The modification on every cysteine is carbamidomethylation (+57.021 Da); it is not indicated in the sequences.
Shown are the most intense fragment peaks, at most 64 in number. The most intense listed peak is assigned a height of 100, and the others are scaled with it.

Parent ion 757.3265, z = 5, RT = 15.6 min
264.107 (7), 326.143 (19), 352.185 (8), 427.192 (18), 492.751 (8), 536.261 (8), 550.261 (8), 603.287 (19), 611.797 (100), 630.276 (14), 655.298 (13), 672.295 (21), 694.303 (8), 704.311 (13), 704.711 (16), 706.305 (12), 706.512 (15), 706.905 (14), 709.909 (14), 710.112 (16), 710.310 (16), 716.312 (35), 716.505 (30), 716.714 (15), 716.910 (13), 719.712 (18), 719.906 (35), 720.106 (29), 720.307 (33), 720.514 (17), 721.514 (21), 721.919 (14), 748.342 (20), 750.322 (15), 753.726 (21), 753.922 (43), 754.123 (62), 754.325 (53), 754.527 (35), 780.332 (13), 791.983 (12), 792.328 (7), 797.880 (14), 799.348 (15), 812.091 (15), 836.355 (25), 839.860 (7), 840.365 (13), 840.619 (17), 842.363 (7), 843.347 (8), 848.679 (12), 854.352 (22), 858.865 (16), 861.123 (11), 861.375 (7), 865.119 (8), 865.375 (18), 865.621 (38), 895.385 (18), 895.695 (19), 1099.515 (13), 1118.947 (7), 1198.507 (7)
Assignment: STHTLDKCGVCQGDGSSCTHVTGNYRKGN[+0.9840]NHLGY isolated at M+1 [tentative, 55%]; alternatively STHTLDKCGVCQGDGSSCTHVTGN[+0.9840]YRKGNNHLGY isolated at M+1 [doubtful, 20%]; alternatively STHTLDKCGVCQGDGSSCTHVTGNYRKGNN[+0.9840]HLGY isolated at M+1 [doubtful, 10%]; alternatively STHTLDKCGVCQGDGSSCTHVTGNYRKGNNHLGY isolated at M+2 [doubtful, 5%]
Precursor neutral mass: 3781.596 Da (M+1 peak)
Ion assignments, assuming the first:
264.107 7 ?
326.143 19 b3
352.185 8 y3
427.192 18 b4
492.751 8 ?
536.261 8 ?
550.261 8 b10(2+)
603.287 19 y5
611.797 100 y10(2+)
630.276 14 b11(2+)
655.298 13 b6
672.295 21 ?
694.303 8 b12(2+)
704.311 13 ?
704.711 16 ?
706.305 12 ?
706.512 15 ?
706.905 14 ?
709.909 14 ?
710.112 16 ?
710.310 16 ?
716.312 35 ?
716.505 30 ?
716.714 15 ?
716.910 13 ?
719.712 18 ?
719.906 35 ?
720.106 29 ?
720.307 33 ?
720.514 17 ?
721.514 21 ?
721.919 14 ?
748.342 20 ?
750.322 15 ?
753.726 21 precursor-NH3(5+)
753.922 43 precursor-NH3(5+) isotope
754.123 62 precursor-NH3(5+) 2nd isotope
754.325 53 precursor-NH3(5+) 3rd isotope
754.527 35 ?
780.332 13 b14(2+)
791.983 12 ?
792.328 7 ?
797.880 14 ?
799.348 15 ?
812.091 15 ?
836.355 25 ?
839.860 7 ?
840.365 13 ?
840.619 17 ?
842.363 7 ?
843.347 8 b16-H2O(2+)
848.679 12 ?
854.352 22 ?
858.865 16 ?
861.123 11 ?
861.375 7 ?
865.119 8 ?
865.375 18 ?
865.621 38 ?
895.385 18 ?
895.695 19 ?
1099.515 13 b10
1118.947 7 ?
1198.507 7 y32(3+)

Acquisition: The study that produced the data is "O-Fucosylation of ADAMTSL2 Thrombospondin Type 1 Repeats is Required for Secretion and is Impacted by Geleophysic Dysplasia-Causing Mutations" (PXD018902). organism=Mus musculus. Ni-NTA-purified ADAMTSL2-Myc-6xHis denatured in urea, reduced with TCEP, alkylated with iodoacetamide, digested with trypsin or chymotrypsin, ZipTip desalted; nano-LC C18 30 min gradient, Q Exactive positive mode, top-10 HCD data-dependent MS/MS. Experimental condition: strain: HEK293T (expression host); material: purified recombinant ADAMTSL2-Myc-6xHis protein. The protease used was chymotrypsin. MS/MS on Q Exactive, fragmentation by HCD.